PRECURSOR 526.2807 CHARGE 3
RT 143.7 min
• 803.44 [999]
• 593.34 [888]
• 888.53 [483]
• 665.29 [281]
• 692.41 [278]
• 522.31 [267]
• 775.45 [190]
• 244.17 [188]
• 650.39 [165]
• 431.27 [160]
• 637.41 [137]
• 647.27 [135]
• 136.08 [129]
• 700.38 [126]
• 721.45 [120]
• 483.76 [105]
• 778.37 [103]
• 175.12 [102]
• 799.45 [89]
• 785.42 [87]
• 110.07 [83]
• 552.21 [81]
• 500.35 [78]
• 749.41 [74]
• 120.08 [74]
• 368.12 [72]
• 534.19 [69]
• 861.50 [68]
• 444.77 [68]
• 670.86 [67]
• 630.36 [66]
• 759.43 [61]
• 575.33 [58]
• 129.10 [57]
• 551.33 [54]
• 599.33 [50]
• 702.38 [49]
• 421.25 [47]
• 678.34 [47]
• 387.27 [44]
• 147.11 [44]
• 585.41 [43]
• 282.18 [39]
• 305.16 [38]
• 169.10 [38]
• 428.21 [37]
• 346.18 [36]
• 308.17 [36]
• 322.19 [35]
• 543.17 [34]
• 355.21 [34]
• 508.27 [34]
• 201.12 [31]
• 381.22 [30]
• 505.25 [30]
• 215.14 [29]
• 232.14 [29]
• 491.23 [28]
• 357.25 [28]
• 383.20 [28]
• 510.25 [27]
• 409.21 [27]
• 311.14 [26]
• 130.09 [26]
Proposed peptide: HDDPSILVTMIAHK, very strong, 99%
PTMs: none
Error: +7.8 ppm
Bond coverage: 8 of 13
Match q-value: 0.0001
From protein: Maf family protein (BN1205_090850, B9PNA8)
Residues: 50-63
Precursor neutral mass: 1575.820 Da
Stretches of unproven order: H1-D3, P4-S5, M10-I11, A12-H13
Peak annotations: 147.11 (y_1); 355.21 (y_3); 599.33 (y_5); 700.38 (y_6); 799.45 (y_7); 368.12 (b_3); 552.21 (b_5); 665.29 (b_6); 778.37 (b_7); 129.10 (y_1-H2O); 130.09 (y_1-NH3); 534.19 (b_5-H2O); 647.27 (b_6-H2O); 110.07 (imm H)

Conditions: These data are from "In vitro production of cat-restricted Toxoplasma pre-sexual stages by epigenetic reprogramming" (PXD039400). The study's record names Homo sapiens and Toxoplasma gondii RH. Conditions of this sample: strain: RH AP2XII-1 mAID / AP2XI-2 mAID; material: infected human foreskin fibroblast cells; genotype: AP2XII-1 and AP2XI-2 conditional double knockdown (auxin-inducible degron); treatment: indole-3-acetic acid (AP2 depletion); time: 48 h; medium: DMEM with 10% fetal bovine serum. Cleaved with trypsin. Recorded on Q Exactive HF.